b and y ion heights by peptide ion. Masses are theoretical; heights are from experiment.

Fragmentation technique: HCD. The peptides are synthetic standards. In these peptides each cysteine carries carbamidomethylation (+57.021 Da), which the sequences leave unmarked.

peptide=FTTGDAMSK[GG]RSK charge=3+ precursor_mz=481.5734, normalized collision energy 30
147.113	3	y1
234.145	2	y2
249.123	10	b2
360.212	1	y5 2+
390.246	2	y3
425.732	3	y6 2+
461.250	17	y7 2+
518.764	9	y8 2+
547.275	30	y9 2+
597.798	100	y10 2+
632.384	3	y4
648.322	45	y11 2+
719.416	12	y5
850.456	8	y6
921.493	4	y7
1036.520	1	y8
1093.542	3	y9

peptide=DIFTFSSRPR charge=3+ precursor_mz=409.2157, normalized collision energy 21
229.118	5	b2
375.206	3	y6 2+
425.730	13	y7 2+
499.264	100	y8 2+

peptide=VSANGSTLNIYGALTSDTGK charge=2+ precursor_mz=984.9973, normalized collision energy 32
147.113	16	y1
187.108	16	b2
204.134	16	y2
305.182	27	y3
420.209	21	y4
507.241	36	y5
608.289	60	y6
721.373	29	y7
730.373	57	b8
792.410	15	y8
849.431	69	y9
957.500	7	b10
1012.495	100	y10
1125.579	33	y11
1239.622	48	y12
1352.706	22	y13
1453.753	19	y14
1597.807	9	y16

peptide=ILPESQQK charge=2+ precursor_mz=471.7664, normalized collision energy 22
227.175	20	b2
358.682	100	y6 2+
415.224	3	y7 2+
490.262	1	y4
716.357	46	y6

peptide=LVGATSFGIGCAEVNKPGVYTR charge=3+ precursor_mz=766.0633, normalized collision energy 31
175.119	27	y1
213.160	47	b2
270.181	40	b3
341.218	13	b4
439.230	13	y3
692.373	100	y6
697.348	13	y12 2+
725.859	60	y13 2+
782.401	20	y14 2+
810.912	60	y15 2+
820.468	13	y7
884.446	47	y16 2+
927.962	40	y17 2+
934.510	27	y8
978.486	47	y18 2+
1033.579	20	y9
1042.515	100	y20 2+
1092.049	7	y21 2+
1162.621	13	y10
1233.659	13	y11
1450.711	20	y13